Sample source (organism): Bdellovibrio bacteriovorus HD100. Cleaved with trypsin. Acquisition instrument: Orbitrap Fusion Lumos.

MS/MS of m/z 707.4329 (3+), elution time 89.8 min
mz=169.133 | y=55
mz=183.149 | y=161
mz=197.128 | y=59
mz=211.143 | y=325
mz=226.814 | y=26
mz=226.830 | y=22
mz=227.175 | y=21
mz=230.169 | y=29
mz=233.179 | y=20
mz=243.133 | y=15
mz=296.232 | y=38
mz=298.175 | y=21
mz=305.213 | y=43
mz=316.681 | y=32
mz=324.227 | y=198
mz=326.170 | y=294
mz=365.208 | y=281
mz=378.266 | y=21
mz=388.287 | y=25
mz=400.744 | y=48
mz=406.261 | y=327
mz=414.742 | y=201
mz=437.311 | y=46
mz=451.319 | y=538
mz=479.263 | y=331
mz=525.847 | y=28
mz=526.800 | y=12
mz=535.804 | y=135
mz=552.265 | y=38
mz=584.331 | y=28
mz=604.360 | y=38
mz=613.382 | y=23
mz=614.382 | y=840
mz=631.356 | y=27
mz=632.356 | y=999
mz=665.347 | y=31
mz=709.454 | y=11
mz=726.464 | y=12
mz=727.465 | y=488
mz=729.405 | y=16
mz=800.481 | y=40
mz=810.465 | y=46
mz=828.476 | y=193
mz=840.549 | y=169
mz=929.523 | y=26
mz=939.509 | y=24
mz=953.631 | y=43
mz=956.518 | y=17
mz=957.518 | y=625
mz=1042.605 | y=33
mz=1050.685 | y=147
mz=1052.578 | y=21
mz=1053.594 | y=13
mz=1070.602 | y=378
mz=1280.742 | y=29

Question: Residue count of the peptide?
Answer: 13 residues.

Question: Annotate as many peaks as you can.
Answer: 169.133: internal PV-CO | 183.149: internal LP-CO | 197.128: internal PV | 211.143: internal LP | 227.175: internal LI | 243.133: internal EL | 305.213: whole tag | 324.227: internal LPL | 326.170: internal EPV | 378.266: a1 | 406.261: b1 | 437.311: internal LPLI | 451.319: y1 | 525.847: y6 2+ | 552.265: internal PEPVE | 604.360: a3 | 614.382: y2 | 632.356: b3 | 665.347: internal PEPVEL | 709.454: y3-H2O | 727.465: y3 | 729.405: b4 | 800.481: y11-H2O 2+ | 810.465: b5-H2O | 828.476: b5 | 840.549: y4 | 929.523: a6 | 939.509: b6-H2O | 953.631: y5 | 957.518: b6 | 1042.605: a7 | 1050.685: y6 | 1070.602: b7 | 1280.742: b9

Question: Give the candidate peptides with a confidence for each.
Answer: [TMTpro]-TPEPVELPLILYK[TMTpro] (99%)

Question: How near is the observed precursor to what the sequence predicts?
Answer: The m/z calculates to 707.4336, so the error is -1.0 ppm.